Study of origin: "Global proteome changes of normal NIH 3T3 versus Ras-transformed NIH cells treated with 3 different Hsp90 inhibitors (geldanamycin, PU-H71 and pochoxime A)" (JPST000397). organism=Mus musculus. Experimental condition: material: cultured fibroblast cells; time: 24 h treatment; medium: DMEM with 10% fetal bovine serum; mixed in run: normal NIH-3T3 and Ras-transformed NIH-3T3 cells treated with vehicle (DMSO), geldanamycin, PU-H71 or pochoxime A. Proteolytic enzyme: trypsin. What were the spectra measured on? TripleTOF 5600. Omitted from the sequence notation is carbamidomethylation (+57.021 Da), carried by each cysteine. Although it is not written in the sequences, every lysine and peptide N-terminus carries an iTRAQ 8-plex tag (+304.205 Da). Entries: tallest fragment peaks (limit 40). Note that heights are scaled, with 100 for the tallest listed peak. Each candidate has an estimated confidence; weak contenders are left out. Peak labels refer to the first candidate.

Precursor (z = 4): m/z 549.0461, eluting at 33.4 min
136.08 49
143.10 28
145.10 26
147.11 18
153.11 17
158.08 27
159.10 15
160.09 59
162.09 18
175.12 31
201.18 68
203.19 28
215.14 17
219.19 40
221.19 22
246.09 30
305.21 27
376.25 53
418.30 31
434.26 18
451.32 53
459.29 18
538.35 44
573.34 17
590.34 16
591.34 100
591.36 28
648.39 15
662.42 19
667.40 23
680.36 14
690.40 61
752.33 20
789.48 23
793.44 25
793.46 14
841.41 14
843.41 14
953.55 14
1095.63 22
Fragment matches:
m/z 451.32: y1+ +K
m/z 538.35: y2+ +S
m/z 667.40: y3+ +E
m/z 376.25: b1+ +A
m/z 591.34: b3+ +TN
m/z 690.40: b4+ +V
m/z 789.48: b5+ +V
m/z 459.29: b2-H2O+
m/z 573.34: b3-H2O+
m/z 136.08: immonium Y
m/z 305.21: tag ion
Possible sequences: {"ATNVVMNYSEIESK": "99%"}
Chemical formula: C81[13C]14H157N23[15N]2O31S | Calculated mass: 2192.1608 Da | Share of listed intensity explained: 40% | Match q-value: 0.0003 | From protein: Clathrin interactor 1 (Clint1, Q5SUH6) | Residues: 14-27 | Protein's organism: Mus musculus | Measured neutral mass: 2192.155 Da